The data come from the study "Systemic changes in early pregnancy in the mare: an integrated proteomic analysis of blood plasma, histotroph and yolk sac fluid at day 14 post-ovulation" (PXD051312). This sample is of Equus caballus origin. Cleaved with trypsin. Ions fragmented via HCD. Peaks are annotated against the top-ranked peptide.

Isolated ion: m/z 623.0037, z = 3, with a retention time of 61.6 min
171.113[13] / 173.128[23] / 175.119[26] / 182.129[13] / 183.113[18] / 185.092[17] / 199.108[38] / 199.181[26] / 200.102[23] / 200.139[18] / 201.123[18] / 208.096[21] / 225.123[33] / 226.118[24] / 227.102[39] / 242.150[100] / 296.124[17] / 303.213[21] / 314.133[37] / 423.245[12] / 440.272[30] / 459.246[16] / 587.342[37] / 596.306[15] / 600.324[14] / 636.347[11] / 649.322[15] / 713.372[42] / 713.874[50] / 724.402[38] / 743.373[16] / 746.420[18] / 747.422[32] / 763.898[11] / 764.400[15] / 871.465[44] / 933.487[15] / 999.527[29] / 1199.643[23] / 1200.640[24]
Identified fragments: int. TP-CO = 171.113 | int. VT-CO = 173.128 | int. VT-H2O = 183.113 | int. TP = 199.108 | int. VT = 201.123 | b2-NH3 = 225.123 | int. PE = 227.102 | b2 = 242.150 | int. PES-H2O = 296.124 | y2 = 303.213 | int. PES = 314.133 | y3-NH3 = 423.245 | y3 = 440.272 | y4 = 587.342 | y9++ = 600.324 | y11++ = 713.372 | y11++ isotope = 713.874 | y5 = 724.402 | y12++ = 763.898 | y12++ isotope = 764.400 | y6 = 871.465 | y7 = 999.527 | y9 = 1199.643 | y9 isotope = 1200.640
Sequences that fit:
1) IQVTPESLQFHFHRK - very strong
Modified residues: none
Bonds covered: 10 of 14
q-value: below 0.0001
Order not fixed by the main ion series: I1-Q2, P5-E6, S7-L8, R14-K15